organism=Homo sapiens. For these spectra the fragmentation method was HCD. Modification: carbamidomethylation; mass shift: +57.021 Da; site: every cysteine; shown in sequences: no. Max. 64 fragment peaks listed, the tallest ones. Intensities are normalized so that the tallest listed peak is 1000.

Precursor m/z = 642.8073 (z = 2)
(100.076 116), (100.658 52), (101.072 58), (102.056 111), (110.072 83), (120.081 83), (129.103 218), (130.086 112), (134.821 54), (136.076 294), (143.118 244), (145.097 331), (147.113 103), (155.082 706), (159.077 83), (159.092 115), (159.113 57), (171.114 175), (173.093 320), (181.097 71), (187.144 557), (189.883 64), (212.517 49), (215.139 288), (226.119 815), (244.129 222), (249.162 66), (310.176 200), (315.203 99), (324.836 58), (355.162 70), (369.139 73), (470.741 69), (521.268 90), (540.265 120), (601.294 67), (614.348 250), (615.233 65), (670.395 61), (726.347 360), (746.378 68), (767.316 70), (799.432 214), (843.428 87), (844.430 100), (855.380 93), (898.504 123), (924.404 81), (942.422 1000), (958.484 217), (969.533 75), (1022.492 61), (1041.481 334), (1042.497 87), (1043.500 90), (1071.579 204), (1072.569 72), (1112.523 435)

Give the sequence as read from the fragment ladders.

Precursor (2+) at m/z 642.8073: neutral mass 1283.600 Da.

Start at 19.018 (water plus a proton) and follow the y series from the C-terminus:
y1 147.113: +128.095 = K
y2 310.176: +163.063 = Y
y4 540.265: +230.089 = a gap consistent with E + T, or M + V
y5 726.347: +186.082 = W
y6 855.380: +129.033 = E
y7 942.422: +87.042 = S
y8 1041.481: +99.059 = V
y9 1112.523: +71.042 = A
Spacing between the final y ion and MH+: 172.08 = a gap consistent with A + T

We read the b series from the N-terminus, starting from a proton (1.007):
b2 173.093: +172.086 = a gap consistent with A + T
b3 244.129: +71.036 = A

The steps fix [172.086 Da]AVSEW[230.089 Da]YK, where a mass stands for residues that they leave open.

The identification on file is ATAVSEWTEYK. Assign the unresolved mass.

Gap 172.086 -> AT (172.085)
Gap 230.089 -> TE (230.090)
Peptide mass: 1283.603 Da (calculated).

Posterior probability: 0.99
Annotation: 102.06: imm E, 129.10: y1-H2O, 130.09: y1-NH3, 136.08: imm Y, 143.12: internal-AV-CO, 145.10: a2, 147.11: y1, 155.08: b2-H2O, 159.09: imm W, 171.11: internal-AV, 173.09: b2, 226.12: b3-H2O, 244.13: b3, 310.18: y2, 355.16: y5-NH3²⁺, 540.27: y4, 726.35: y5, 855.38: y6, 924.40: y7-H2O, 942.42: y7, 1041.48: y8, 1112.52: y9